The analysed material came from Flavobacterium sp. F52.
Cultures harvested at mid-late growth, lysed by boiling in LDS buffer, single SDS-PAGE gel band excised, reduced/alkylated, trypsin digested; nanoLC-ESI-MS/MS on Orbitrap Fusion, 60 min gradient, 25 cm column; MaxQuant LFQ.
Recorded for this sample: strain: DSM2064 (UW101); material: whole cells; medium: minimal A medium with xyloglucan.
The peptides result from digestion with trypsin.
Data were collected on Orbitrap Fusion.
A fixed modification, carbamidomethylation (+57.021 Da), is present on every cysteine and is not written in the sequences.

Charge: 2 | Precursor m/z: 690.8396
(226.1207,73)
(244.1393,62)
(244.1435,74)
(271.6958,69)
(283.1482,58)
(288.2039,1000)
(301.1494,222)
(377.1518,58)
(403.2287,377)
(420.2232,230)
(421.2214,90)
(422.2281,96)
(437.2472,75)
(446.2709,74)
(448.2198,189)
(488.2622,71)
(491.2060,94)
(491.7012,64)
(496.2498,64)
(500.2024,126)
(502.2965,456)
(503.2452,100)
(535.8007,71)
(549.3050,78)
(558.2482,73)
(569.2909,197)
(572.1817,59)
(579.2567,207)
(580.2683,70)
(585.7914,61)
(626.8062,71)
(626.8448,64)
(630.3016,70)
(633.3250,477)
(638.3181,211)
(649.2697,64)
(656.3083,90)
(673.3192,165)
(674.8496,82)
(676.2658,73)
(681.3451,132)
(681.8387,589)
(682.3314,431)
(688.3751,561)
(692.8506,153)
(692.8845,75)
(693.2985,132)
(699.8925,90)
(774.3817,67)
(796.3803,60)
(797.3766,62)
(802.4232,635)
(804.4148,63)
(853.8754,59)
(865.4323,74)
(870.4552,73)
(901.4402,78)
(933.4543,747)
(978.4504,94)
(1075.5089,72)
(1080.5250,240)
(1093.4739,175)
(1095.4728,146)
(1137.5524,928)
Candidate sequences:
- DKGFMNWVDLR (very high, 99%)
Mods: none; Elemental formula: C62H93N17O17S; Calculated mass: 1379.6656 Da; Matched intensity: 67%; Bond coverage: 9 of 10; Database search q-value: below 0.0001
Peak labels:
- 288.20: y2
- 403.23: y3
- 502.30: y4
- 688.38: y5
- 802.42: y6
- 933.45: y7
- 1080.53: y8
- 1137.55: y9
- 633.33: y10++
- 301.15: b3
- 448.22: b4
- 579.26: b5
- 693.30: b6
- 978.45: b8
- 1093.47: b9
- 226.12: b2-H2O
- 676.27: b6-NH3
- 420.22: a4
- 681.84: p-H2O++
- 682.33: p-NH3++